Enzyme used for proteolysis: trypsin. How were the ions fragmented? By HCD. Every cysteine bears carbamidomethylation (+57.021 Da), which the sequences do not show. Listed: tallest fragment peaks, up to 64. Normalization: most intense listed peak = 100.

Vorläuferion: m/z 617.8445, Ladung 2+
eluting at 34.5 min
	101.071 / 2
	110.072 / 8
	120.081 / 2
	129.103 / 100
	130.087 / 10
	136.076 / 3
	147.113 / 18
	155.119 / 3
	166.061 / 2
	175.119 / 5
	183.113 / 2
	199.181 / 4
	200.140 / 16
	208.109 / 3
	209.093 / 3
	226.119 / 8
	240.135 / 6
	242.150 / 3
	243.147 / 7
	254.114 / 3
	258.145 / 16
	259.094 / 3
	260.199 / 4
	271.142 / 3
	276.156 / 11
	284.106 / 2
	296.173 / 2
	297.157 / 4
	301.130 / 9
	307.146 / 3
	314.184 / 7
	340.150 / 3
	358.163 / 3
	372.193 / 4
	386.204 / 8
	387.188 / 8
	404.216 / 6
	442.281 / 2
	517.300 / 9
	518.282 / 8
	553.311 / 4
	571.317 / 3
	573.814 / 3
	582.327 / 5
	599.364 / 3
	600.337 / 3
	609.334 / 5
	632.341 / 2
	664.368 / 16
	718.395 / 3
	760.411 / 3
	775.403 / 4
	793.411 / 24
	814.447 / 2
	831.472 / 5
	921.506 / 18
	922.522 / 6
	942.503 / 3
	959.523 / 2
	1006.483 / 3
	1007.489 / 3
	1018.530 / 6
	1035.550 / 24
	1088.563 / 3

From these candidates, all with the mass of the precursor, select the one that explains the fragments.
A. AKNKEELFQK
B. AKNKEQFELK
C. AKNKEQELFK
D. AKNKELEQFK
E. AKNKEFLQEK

Answer E: AKNKEFLQEK. Ion matches (b and y): 12 for A, 13 for B, 12 for C, 12 for D and 16 for E.

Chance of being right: 99%
Matched peaks: y(1)-H2O = 129.10, y(8) = 1035.55, y(6) = 793.41, y(1) = 147.11, y(7) = 921.51, b(2) = 200.14, y(2)-H2O = 258.15, y(5) = 664.37, y(2) = 276.16, y(1)-NH3 = 130.09, y(4) = 517.30, y(3)-H2O = 386.20, y(3)-NH3 = 387.19, y(8)++ = 518.28, int. KN = 243.15, b(3) = 314.18, y(3) = 404.22, y(8)-NH3 = 1018.53, y(9)++ = 582.33, prec-NH3++ = 609.33, b(7) = 831.47, y(6)-H2O = 775.40, b(5)-H2O = 553.31, b(3)-NH3 = 297.16, y(9)-NH3++ = 573.81, b(8)-NH3 = 942.50, b(5) = 571.32, int. LQ = 242.15, b(6) = 718.40, imm(Q) = 101.07, imm(F) = 120.08, b(4) = 442.28, b(3)-H2O = 296.17, b(2)-NH3 = 183.11, b(7)-NH3 = 814.45